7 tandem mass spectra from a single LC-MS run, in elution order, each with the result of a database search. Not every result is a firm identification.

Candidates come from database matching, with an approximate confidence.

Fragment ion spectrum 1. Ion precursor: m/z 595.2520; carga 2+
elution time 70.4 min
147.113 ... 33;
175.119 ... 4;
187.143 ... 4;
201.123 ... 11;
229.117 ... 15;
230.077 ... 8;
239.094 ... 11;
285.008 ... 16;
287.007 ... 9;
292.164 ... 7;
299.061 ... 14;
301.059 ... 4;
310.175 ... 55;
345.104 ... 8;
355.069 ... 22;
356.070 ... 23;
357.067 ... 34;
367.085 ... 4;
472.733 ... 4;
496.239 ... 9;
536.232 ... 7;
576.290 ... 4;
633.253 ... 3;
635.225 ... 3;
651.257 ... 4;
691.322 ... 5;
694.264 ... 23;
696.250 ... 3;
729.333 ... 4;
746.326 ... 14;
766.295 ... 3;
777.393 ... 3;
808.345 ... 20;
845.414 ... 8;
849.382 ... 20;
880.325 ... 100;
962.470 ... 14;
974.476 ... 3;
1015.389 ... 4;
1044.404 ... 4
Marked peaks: y1 (147.11); y2 (310.18); y4 (496.24); y5 (633.25); y6 (746.33); b3 (230.08); b4 (345.10); b7 (694.26); b9 (880.33); y2-H2O (292.16)
Proposed sequence: GGDDVIDADYK + a sodium ion in place of a proton (+21.982 Da) (site open)
Confidence in the match: probable, 90%
Other candidates: nothing close
Protein match: Chaperone protein DnaK (dnaK, Q6MNF8) | Species: Bdellovibrio bacteriovorus | Measured neutral mass: 1188.489 Da

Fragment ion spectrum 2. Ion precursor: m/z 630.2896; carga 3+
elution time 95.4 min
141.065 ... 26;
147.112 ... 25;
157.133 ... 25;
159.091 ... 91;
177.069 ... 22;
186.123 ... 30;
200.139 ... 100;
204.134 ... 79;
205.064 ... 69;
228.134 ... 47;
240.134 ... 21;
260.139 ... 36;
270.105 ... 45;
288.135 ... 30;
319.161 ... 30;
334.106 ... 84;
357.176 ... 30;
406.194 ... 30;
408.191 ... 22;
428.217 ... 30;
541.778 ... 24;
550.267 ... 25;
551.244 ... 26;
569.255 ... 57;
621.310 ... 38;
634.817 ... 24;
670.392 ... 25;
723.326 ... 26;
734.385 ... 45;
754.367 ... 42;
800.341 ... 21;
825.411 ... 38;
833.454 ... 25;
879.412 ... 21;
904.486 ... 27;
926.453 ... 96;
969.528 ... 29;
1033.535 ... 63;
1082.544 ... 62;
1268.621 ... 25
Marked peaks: y1 (147.11); y2 (204.13); y6 (754.37); y7 (825.41); y8 (926.45); y10 (1082.54); y10 2+ (541.78); y11 (1268.62); y11 2+ (634.82); b2 (205.06); b3 (334.11); y2-H2O (186.12); y5-H2O (550.27); y5-NH3 (551.24); b2-CH4SO (141.07); b3-CH4SO (270.11); a2 (177.07); WT-CO internal (260.14); WT internal (288.14); imm W (159.09)
Proposed sequence: M(ox)GEWTWGVTAK(cm)YSNGK
Confidence in the match: likely, 70%
Other candidates: nothing close
Measured neutral mass: 1887.847 Da

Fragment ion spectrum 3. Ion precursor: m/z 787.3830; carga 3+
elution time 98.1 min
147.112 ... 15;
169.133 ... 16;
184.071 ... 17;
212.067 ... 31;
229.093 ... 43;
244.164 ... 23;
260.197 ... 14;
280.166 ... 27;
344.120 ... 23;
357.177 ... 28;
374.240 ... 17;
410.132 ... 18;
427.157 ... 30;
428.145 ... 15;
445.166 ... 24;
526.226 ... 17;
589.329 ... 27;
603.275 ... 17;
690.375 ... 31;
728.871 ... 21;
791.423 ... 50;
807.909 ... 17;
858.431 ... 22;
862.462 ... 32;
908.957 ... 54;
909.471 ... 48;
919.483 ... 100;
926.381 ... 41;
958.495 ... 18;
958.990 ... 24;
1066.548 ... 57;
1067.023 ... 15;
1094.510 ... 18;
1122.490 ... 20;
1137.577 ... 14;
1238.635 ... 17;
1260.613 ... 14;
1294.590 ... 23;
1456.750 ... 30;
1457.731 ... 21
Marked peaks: no ion series assigned
Proposed sequence: no peptide assigned
Measured neutral mass: 2359.127 Da

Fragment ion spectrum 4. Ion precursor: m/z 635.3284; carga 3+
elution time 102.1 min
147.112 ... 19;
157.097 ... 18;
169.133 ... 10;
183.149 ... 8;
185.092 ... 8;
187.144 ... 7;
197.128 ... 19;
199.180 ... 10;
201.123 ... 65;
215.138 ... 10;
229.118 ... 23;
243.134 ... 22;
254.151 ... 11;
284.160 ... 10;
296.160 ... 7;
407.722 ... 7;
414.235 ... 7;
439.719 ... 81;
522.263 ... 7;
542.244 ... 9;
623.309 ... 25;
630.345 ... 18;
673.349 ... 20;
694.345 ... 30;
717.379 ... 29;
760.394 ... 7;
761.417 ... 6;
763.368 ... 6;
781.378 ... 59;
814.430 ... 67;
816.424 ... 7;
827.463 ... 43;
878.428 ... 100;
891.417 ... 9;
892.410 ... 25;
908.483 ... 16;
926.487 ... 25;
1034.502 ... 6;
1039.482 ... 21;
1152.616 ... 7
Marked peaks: y1 (147.11); y4 (522.26); y5 (623.31); y6 (694.35); y7 (781.38); y8 (878.43); y8 2+ (439.72); b2 (215.14); b6 (673.35); b9 (926.49); y6-CH4SO (630.35); y7-CH4SO (717.38); y7-H2O (763.37); y8-CH4SO (814.43); y8-CH4SO 2+ (407.72); b2-H2O (197.13); b3-H2O (284.16); b9-H2O (908.48); a2 (187.14); VG internal (157.10); PS internal (185.09); SI internal (201.12); IE internal (243.13); PVG internal (254.15)
Proposed sequence: LTSIEEPVGVPSATDM(ox)IK as its M+1 isotope
Confidence in the match: confident, 99%
Other candidates: nothing close
Modified residues: oxidation on M16 | Intensity explained: 77% | Protein match: DNA starvation/stationary phase protection protein (B9G79_12565, A0A1Z3NA38) | Species: Bdellovibrio bacteriovorus | Measured neutral mass: 1902.963 Da (M+1 peak)

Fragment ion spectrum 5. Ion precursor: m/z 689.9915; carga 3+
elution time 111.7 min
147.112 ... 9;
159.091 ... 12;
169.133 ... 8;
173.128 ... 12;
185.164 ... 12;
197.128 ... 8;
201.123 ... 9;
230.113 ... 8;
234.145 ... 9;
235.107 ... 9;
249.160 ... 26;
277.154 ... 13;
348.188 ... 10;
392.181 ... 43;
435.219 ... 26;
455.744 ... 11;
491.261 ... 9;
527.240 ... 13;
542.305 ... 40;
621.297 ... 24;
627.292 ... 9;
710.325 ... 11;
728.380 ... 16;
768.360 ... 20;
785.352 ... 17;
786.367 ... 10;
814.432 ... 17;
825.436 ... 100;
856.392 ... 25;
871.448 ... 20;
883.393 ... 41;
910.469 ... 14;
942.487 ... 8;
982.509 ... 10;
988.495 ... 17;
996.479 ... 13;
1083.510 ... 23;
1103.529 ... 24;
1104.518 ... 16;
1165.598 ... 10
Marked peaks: y1 (147.11); y2 (234.15); y3 (348.19); y4 (435.22); y5 (621.30); y6 (768.36); y7 (883.39); y8 (996.48); y9 (1083.51); b6 (627.29); b8 (785.35); b9 (856.39); b7-H2O (710.33); b11-H2O 2+ (527.24); TGA internal (230.11); imm W (159.09)
Proposed sequence: FGHGDITGAQSLDFWSNSK as its M+1 isotope
Confidence in the match: confident, 99%
Other candidates: nothing close
Modified residues: none | Intensity explained: 37% | Protein match: Methylmalonate-semialdehyde dehydrogenase (mmsA, Q6MMT9) | Species: Bdellovibrio bacteriovorus | Measured neutral mass: 2066.953 Da (M+1 peak)

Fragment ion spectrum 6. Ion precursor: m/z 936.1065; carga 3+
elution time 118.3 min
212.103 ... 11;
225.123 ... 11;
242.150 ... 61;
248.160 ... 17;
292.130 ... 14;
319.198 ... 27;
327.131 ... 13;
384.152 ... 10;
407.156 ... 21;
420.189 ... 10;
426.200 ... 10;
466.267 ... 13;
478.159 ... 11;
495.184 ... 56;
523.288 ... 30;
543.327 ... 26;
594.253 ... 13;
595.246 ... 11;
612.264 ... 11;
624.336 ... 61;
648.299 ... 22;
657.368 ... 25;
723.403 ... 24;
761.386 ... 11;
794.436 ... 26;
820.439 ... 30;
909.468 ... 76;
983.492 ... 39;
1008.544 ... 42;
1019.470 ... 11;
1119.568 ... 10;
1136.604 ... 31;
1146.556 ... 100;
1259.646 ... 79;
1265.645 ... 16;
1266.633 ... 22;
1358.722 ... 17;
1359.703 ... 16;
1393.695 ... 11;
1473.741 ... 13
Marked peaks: y2 (248.16); y3 (319.20); y4 (466.27); y5 (523.29); y6 (624.34); y7 (723.40); y8 (794.44); y9 (909.47); y10 (1008.54); y11 (1136.60); y12 (1265.65); y13 (1393.70); b2 (242.15); b5 (648.30); b6 (761.39); b8 (1019.47); y11-NH3 (1119.57); b2-NH3 (225.12); QY internal (292.13); YQD internal (407.16); QYQ internal (420.19)
Proposed sequence: IQYQDIEEGSTM(ox)QEQVDAVTGFATK as its M+2 isotope
Confidence in the match: confident, 99%
Other candidates: nothing close
Modified residues: oxidation on M12 | Intensity explained: 52% | Protein match: DNA-directed RNA polymerase subunit beta' (rpoC, Q6MJ10) | Species: Bdellovibrio bacteriovorus | Measured neutral mass: 2805.298 Da (M+2 peak)

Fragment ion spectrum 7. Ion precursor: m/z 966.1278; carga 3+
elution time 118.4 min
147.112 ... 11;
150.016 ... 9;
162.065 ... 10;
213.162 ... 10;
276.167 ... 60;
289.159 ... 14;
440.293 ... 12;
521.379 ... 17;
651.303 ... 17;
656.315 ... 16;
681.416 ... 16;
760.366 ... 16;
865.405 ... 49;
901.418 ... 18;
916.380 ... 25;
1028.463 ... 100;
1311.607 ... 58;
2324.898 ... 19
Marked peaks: y2 (276.17); y8 (865.41); y9 (1028.46); y12 (1311.61); y12 2+ (656.32); y7-H2O (760.37)
Proposed sequence: LSYEQVVASGYVSSNPSVYSQSTADTR as its M+1 isotope
Confidence in the match: possible, 60%
Other candidates: nothing close
Measured neutral mass: 2895.362 Da (M+1 peak)

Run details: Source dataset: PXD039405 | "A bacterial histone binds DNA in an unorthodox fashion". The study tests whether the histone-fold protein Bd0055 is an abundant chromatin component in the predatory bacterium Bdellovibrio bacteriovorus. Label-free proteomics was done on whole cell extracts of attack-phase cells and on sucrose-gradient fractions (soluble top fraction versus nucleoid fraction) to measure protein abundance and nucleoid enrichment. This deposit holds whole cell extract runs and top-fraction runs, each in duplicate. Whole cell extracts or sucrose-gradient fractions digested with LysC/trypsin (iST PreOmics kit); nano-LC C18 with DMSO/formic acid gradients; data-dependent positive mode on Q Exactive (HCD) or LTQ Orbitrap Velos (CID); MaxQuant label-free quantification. Sample details: organism: Bdellovibrio bacteriovorus; material: cells; extract: whole cell extract; method: Q Exactive, HCD, 120 min gradient. The enzyme used for digestion was trypsin. Ion dissociation was performed by HCD.